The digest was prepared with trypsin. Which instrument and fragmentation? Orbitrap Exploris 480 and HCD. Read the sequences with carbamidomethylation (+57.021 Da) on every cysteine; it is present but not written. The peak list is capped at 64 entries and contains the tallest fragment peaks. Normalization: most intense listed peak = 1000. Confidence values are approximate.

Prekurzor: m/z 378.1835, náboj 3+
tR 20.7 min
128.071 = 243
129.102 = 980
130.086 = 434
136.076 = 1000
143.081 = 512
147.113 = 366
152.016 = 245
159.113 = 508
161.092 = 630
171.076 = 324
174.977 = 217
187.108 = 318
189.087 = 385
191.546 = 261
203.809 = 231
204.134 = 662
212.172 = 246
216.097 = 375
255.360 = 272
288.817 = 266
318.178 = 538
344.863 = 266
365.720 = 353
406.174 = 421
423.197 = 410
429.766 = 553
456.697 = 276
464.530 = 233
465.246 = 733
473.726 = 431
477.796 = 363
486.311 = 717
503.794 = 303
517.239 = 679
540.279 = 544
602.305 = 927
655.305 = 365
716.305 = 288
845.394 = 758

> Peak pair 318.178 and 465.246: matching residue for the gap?
The gap equals 147.068 and corresponds to phenylalanine (F), which has a residue mass of 147.068.

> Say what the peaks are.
{"129.10": "y(1)-H2O", "130.09": "y(1)-NH3", "147.11": "y(1)", "159.11": "a(2)", "187.11": "b(2)", "204.13": "y(2)", "318.18": "y(3)", "423.20": "y(7)²⁺", "456.70": "b(8)-NH3²⁺", "465.25": "y(4)", "473.73": "y(8)²⁺", "517.24": "y(9)²⁺", "602.31": "y(5)", "845.39": "y(7)"}

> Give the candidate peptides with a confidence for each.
{"VSTNEHFNGK": "firm, 99%"}

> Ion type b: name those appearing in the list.
b2.